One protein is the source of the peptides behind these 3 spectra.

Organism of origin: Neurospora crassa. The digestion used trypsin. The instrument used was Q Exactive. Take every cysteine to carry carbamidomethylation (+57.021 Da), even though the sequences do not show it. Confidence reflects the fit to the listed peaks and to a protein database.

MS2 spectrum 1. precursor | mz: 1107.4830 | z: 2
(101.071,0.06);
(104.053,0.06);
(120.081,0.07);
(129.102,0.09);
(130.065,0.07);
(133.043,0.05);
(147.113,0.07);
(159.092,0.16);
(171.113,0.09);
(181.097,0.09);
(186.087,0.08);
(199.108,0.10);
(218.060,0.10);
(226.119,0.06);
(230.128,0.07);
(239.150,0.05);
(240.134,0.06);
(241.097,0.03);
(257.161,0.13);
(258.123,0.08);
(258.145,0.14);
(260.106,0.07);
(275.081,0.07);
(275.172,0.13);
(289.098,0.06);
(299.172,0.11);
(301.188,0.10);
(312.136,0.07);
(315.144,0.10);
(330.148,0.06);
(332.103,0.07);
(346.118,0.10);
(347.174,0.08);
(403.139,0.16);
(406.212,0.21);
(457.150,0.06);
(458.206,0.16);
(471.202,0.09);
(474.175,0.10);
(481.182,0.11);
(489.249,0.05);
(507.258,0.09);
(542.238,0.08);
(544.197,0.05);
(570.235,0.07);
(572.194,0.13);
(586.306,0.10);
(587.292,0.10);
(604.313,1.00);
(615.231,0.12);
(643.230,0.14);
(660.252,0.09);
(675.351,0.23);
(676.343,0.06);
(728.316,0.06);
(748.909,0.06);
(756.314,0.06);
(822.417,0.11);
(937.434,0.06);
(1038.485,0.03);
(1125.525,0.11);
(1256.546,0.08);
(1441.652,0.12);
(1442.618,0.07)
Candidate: WAGCNALGQMSTDFAPTMQK
Estimated confidence: 0.90
Peaks accounted for: 101.071 imm. Q | 104.053 imm. M | 120.081 imm. F | 129.102 y(1)-H2O | 133.043 imm. C(cam) | 147.113 y(1) | 159.092 imm. W | 171.113 int. LG | 181.097 int. PT-H2O | 186.087 int. NA | 199.108 int. PT | 218.060 int. GC | 230.128 a(2) | 257.161 y(2)-H2O | 258.123 b(2) | 258.145 y(2)-NH3 | 260.106 int. QM | 275.081 int. CN | 275.172 y(2) | 289.098 int. AGC | 299.172 int. NAL | 312.136 int. PTM-H2O | 315.144 b(3) | 330.148 int. PTM | 332.103 int. GCN | 346.118 int. CNA | 403.139 int. AGCN | 406.212 y(3) | 458.206 int. PTMQ | 489.249 y(4)-H2O | 507.258 y(4) | 572.194 b(5)-NH3 | 586.306 y(5)-H2O | 587.292 y(5)-NH3 | 604.313 y(5) | 643.230 b(6)-NH3 | 660.252 b(6) | 675.351 y(6) | 756.314 b(7)-NH3 | 822.417 y(7) | 937.434 y(8) | 1038.485 y(9) | 1125.525 y(10) | 1256.546 y(11) | 1441.652 y(13)

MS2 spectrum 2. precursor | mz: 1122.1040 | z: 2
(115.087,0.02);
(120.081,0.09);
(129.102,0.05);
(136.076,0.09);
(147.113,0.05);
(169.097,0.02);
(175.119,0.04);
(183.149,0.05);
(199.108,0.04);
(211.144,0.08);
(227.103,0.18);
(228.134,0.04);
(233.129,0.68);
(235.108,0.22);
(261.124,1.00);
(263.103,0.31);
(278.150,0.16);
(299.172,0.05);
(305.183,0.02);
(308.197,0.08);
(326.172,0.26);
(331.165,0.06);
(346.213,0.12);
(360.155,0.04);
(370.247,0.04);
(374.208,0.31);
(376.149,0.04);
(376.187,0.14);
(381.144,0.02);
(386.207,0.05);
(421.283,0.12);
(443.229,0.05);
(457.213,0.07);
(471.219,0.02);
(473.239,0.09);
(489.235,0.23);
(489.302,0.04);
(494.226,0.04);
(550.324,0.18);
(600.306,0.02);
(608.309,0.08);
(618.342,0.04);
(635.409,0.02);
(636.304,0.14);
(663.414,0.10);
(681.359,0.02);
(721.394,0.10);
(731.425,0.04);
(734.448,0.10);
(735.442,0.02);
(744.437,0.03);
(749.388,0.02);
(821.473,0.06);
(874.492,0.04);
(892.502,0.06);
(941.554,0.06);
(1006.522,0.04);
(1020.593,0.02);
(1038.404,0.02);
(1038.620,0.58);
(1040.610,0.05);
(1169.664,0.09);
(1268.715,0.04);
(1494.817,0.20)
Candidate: DFLPYLPEVMPPLLELASAK
Estimated confidence: 0.99
Peaks accounted for: 120.081 imm. F | 129.102 y(1)-H2O | 136.076 imm. Y | 147.113 y(1) | 235.108 a(2) | 263.103 b(2) | 305.183 y(3) | 308.197 int. PPL | 326.172 int. PEV | 374.208 int. LPY | 376.187 b(3) | 421.283 int. PPLL | 457.213 int. PEVM | 473.239 b(4) | 489.302 y(5) | 550.324 int. PPLLE | 600.306 int. PYLPE | 608.309 a(5) | 618.342 y(6) | 636.304 b(5) | 721.394 a(6) | 731.425 y(7) | 749.388 b(6) | 941.554 y(9) | 1020.593 y(10)-H2O | 1038.620 y(10) | 1169.664 y(11) | 1268.715 y(12) | 1494.817 y(14)

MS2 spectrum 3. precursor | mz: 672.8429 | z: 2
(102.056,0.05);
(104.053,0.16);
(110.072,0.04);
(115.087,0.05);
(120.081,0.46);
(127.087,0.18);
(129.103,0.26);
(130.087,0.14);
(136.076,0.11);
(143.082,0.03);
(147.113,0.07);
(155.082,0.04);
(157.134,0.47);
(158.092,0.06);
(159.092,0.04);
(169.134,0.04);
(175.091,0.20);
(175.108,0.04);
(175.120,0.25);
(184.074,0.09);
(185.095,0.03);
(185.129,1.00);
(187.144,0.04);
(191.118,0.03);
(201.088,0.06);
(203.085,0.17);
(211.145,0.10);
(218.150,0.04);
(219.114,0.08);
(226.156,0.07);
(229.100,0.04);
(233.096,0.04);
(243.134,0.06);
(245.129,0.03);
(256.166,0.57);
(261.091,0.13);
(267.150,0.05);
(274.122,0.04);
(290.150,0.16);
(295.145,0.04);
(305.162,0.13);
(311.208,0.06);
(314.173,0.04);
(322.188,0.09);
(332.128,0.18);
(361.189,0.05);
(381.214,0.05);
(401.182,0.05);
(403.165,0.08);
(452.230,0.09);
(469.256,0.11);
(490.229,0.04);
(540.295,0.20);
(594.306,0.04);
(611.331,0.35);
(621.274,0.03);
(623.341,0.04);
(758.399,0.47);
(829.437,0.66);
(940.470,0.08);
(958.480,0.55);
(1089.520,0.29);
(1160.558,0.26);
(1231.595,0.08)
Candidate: LAAMEAFAAFFR
Estimated confidence: 0.99
Peaks accounted for: 102.056 imm. E | 104.053 imm. M | 115.087 int. AA-CO | 120.081 imm. F | 143.082 int. AA | 157.134 a(2) | 158.092 y(1)-NH3 | 175.091 int. AM-CO | 175.120 y(1) | 185.129 b(2) | 191.118 int. AF-CO | 201.088 int. EA | 203.085 int. AM | 219.114 int. AF | 233.096 int. ME-CO | 256.166 b(3) | 261.091 int. ME | 267.150 int. FF-CO | 274.122 int. AAM | 290.150 int. AFA | 295.145 int. FF | 305.162 y(2)-NH3 | 322.188 y(2) | 332.128 int. AME | 361.189 int. AFAA | 403.165 int. AAME | 452.230 y(3)-NH3 | 469.256 y(3) | 540.295 y(4) | 594.306 y(5)-NH3 | 611.331 y(5) | 758.399 y(6) | 829.437 y(7) | 940.470 y(8)-H2O | 958.480 y(8) | 1089.520 y(9) | 1160.558 y(10) | 1231.595 y(11)

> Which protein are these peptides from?
Importin subunit beta-3 (NCU02357, Q7S4W9).

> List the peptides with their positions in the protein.
LAAMEAFAAFFR (198-209), WAGCNALGQMSTDFAPTMQK (430-449), DFLPYLPEVMPPLLELASAK (620-639).

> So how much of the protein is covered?
The peptides cover 52 of the 1096 residues, i.e. 5%.